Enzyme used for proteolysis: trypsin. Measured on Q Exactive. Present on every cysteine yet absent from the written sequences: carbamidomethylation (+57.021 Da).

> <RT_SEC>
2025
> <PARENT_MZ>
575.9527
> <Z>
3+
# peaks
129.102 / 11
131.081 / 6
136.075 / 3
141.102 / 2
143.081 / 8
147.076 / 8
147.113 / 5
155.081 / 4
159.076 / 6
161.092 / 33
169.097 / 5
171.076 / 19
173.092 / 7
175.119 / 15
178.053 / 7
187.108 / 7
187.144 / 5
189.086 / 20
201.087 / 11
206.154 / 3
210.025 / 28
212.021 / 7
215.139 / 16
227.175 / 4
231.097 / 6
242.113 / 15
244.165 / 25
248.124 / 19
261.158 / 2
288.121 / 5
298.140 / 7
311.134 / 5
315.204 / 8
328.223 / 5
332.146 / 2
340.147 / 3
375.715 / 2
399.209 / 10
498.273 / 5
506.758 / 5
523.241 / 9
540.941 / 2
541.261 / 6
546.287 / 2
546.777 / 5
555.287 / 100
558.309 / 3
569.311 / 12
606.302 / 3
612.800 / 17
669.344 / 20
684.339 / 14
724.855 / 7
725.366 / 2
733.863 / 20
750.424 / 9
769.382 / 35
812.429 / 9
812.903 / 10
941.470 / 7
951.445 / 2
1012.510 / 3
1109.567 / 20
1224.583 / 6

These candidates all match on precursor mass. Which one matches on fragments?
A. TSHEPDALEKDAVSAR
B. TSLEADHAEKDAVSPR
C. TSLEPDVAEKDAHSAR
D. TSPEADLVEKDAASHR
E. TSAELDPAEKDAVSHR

E

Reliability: high
Fragment assignments:
* 131.081 = SA-CO internal
* 141.102 = PA-CO internal
* 159.076 = SA internal
* 161.092 = a2
* 169.097 = PA internal
* 171.076 = b2-H2O
* 173.092 = AE-CO internal
* 175.119 = y1
* 187.108 = VS internal
* 189.086 = b2
* 201.087 = AE internal
* 242.113 = b3-H2O
* 288.121 = SAE internal
* 298.140 = PAE internal
* 399.209 = y3
* 498.273 = y4
* 506.758 = y9++
* 541.261 = PAEKD internal
* 546.287 = y10-H2O++
* 546.777 = y10-NH3++
* 555.287 = y10++
* 569.311 = y5
* 612.800 = y11++
* 669.344 = y12++
* 684.339 = y6
* 724.855 = y13-H2O++
* 733.863 = y13++
* 769.382 = y14++
* 812.429 = y7
* 812.903 = y15++
* 941.470 = y8
* 1012.510 = y9
* 1109.567 = y10
* 1224.583 = y11